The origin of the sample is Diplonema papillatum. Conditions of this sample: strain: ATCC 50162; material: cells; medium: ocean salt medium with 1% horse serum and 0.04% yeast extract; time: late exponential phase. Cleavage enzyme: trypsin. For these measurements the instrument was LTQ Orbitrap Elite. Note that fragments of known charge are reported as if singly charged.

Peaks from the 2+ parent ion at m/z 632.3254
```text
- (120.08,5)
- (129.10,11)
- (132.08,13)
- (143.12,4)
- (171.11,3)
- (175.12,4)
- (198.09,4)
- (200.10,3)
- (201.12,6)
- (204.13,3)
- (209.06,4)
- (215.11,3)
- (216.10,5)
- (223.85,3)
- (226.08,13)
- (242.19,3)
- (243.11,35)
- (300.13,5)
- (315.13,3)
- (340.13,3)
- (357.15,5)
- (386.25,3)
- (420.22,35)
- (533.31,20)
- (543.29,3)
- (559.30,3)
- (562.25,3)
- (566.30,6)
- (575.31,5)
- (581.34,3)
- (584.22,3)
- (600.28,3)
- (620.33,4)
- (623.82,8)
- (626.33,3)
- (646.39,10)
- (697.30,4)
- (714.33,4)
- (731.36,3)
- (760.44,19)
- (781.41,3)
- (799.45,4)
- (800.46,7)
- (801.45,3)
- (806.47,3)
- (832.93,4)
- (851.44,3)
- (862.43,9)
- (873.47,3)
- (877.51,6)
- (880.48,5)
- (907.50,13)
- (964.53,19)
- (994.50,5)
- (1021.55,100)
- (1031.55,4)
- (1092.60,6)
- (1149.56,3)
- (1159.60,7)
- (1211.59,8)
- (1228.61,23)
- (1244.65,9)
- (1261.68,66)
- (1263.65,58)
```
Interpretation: no confident match